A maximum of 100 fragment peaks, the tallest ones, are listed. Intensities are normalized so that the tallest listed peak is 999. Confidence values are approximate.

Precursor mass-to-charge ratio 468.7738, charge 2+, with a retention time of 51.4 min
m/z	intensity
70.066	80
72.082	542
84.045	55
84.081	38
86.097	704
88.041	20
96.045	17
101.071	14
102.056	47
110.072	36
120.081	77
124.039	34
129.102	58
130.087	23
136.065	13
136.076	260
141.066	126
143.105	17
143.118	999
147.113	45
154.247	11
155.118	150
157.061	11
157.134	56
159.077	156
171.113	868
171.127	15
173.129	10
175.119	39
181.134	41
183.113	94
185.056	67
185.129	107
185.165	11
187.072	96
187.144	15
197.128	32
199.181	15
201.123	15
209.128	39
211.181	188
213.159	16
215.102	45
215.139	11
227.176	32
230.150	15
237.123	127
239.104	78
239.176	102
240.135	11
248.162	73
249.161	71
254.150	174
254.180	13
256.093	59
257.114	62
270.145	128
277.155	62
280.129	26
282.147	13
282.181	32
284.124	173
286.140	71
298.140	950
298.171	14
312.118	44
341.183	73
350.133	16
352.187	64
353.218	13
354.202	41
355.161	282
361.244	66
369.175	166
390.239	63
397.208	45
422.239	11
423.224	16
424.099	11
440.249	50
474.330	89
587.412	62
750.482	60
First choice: GEYLLLTK
Assignment confidence: 99%
Could also be: -
Molecular formula: C44H73N9O13 | Mass error: +0.3 ppm | Intensity explained: 21% | Backbone bonds with an ion: 6 of 7 | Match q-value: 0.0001 | Source protein: L-2-hydroxyglutarate dehydrogenase, mitochondrial (L2HGDH, Q9VJ28) | Location: 271-278 | Taxon: Drosophila melanogaster | Measured neutral mass: 935.533 Da | Order not fixed by the main ion series: G1-E2
Fragment matches: 84.045 -> imm E-H2O, 84.081 -> imm K-NH3, 86.097 -> imm L/I, 102.056 -> imm E, 129.102 -> y1-H2O, 130.087 -> y1-NH3, 136.076 -> imm Y, 147.113 -> y1, 159.077 -> a2, 187.072 -> b2, 230.150 -> y2-H2O, 248.162 -> y2, 350.133 -> b3, 361.244 -> y3, 474.330 -> y4, 587.412 -> y5, 750.482 -> y6

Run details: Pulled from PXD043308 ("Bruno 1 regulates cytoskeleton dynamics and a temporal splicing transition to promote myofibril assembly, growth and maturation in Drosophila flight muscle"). In terms of species, the sample is from Drosophila melanogaster. Experimental condition: material: flight muscle. Enzyme used for proteolysis: trypsin. For these measurements the instrument was Q Exactive HF and fragmentation was done by HCD.